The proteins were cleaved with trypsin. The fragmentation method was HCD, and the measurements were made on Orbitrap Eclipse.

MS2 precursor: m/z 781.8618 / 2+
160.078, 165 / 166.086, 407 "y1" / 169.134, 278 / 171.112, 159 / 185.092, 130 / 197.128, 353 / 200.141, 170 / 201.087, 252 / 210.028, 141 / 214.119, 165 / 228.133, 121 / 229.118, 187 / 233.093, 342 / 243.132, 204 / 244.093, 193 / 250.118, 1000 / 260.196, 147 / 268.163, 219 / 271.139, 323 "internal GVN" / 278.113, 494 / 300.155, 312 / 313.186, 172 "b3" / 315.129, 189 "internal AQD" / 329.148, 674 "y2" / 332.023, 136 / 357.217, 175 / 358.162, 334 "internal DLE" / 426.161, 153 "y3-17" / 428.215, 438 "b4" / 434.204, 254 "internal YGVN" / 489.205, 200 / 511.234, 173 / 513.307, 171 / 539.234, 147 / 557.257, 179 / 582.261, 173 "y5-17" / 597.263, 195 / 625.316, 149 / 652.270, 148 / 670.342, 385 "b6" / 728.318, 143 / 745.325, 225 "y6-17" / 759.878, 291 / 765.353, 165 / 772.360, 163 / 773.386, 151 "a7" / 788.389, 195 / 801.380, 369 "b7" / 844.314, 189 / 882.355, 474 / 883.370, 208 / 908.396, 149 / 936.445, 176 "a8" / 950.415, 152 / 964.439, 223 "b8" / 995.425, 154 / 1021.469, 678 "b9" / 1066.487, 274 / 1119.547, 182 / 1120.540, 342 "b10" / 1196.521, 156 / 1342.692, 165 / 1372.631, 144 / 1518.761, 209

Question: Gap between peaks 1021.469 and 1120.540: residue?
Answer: Delta = 99.071; match: valine (V) (residue mass 99.068).

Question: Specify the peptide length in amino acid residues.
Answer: Number of residues: 13.

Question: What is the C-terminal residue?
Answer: Phenylalanine, i.e. F.

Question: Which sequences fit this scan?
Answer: IAQDLEMYGVNYF
Confidence in the match: 99%
Lower-ranked matches: none close

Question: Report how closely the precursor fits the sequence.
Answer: The computed m/z is 781.8634; the error is therefore -2.1 ppm.

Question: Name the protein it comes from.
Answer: Radixin (H671_4g11399, A0A061I5M2), residues 253 to 265 (not unique: other genes encoding it, 3).